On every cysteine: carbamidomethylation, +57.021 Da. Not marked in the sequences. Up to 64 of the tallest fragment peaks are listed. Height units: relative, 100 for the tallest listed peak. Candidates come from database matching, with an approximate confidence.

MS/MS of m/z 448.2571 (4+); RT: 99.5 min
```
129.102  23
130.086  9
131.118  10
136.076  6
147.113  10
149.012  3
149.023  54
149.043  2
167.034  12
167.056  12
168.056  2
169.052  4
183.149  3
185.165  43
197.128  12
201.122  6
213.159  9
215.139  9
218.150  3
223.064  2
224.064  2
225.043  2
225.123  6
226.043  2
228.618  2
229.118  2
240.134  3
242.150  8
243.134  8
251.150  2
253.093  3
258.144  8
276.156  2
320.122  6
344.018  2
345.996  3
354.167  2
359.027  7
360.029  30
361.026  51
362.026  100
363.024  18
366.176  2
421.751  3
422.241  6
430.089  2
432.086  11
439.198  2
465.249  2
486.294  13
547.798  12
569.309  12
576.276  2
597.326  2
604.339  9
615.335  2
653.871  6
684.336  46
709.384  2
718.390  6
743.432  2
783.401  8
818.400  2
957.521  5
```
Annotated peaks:
mz,ion
147.113,y1
276.156,y2
486.294,y4
615.335,y5
743.432,y6
421.751,y7++
957.521,y8
547.798,y9++
604.339,y10++
653.871,y11++
718.390,y12++
242.150,b2
129.102,y1-H2O
130.086,y1-NH3
258.144,y2-H2O
597.326,y5-H2O
709.384,y12-H2O++
225.123,b2-NH3
Candidate: LQLEVLHDVKEPLEK
Confidence: high
Also possible: none close
Modifications: none; Molecular formula: C81H136N20O25; Calculated monoisotopic mass: 1788.9985 Da; Intensity explained: 19%; Bonds covered: 12 of 14; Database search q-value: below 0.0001; Protein: GDP-Man:Man(3)GlcNAc(2)-PP-Dol alpha-1,2-mannosyltransferase (algn-11, P53993); Position in protein: 297-311; Species: Caenorhabditis elegans; Observed mass: 1788.999 Da

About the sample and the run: Sample source (organism): Caenorhabditis elegans. Sample conditions: material: whole animals, neuronal proteins labelled by TurboID; genotype: pan-neuronal pkc-1(A160E) gain of function; pan-neuronal TurboID; time: young adult; extract: streptavidin-enriched proteins, total peptides. For digestion, trypsin was used. Instrument = Q Exactive HF; fragmentation = HCD.